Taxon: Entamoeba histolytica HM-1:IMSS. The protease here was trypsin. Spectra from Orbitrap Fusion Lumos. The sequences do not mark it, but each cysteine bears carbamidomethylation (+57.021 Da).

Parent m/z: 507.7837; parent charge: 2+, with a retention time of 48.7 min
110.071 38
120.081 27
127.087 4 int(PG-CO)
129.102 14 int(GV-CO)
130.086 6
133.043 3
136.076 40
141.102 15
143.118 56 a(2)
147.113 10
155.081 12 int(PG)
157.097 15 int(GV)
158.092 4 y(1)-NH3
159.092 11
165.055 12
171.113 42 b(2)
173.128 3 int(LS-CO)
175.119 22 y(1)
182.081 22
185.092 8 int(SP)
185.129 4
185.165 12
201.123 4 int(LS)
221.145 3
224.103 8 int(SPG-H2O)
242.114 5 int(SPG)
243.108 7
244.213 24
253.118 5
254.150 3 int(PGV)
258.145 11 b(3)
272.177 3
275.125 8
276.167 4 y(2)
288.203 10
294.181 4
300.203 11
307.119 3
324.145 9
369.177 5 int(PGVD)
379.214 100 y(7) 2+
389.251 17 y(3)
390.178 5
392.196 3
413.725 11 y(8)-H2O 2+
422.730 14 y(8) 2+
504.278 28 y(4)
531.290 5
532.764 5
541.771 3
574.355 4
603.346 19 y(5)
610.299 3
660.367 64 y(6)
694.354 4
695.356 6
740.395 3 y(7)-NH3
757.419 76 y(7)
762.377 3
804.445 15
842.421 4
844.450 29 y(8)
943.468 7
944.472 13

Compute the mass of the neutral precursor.
1013.553 Da [(m/z − 1.00728) × 2].

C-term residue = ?
Arginine, symbol R.

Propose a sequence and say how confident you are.
GLSPGVDLTR (99%)

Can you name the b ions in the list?
b2 and b3.

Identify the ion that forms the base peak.
m/z 379.214 is assigned as y(7) 2+, that is, the last 7 residues (PGVDLTR), charge 2+.

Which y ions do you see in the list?
y1, y2, y3, y4, y5, y6, y7 and y8.